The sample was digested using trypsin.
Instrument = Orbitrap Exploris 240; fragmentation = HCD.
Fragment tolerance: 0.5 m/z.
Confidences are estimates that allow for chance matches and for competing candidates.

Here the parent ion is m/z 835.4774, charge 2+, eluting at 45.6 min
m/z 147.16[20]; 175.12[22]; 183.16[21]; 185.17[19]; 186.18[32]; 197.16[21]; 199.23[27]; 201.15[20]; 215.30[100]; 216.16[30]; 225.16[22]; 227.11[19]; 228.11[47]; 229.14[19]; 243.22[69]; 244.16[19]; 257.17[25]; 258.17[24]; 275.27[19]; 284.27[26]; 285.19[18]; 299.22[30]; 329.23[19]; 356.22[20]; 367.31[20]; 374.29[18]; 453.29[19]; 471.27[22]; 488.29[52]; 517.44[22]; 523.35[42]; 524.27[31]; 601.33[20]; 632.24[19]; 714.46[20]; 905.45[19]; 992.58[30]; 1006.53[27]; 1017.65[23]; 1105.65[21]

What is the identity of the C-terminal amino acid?
Lysine, i.e. K.

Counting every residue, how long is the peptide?
15 residues long.

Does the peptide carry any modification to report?
None to report.

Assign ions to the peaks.
| m/z | ion |
|---|---|
| 147.16 | y1 +K |
| 275.27 | y2 +Q |
| 374.29 | y3 +V |
| 488.29 | y4 +N |
| 601.33 | y5 +I |
| 714.46 | y6 +L |
| 243.22 | b2 +EL |
| 356.22 | b3 +L |
| 257.17 | y2-H2O |
| 471.27 | y4-NH3 |
| 225.16 | b2-H2O |
| 453.29 | b4-NH3 |
| 523.35 | b5-H2O |
| 215.30 | a2 |

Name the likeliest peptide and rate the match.
ELLNALNTSLINVQK 99%

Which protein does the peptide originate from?
Enoyl-CoA delta isomerase 1, mitochondrial (LOC552000, A0A7M7R9Y8), residues 52 to 66.

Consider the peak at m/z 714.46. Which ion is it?
m/z 714.46 is y6: the last 6 residues (LINVQK), charge 1+.

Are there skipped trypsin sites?
It has none.

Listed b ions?
b2 and b3.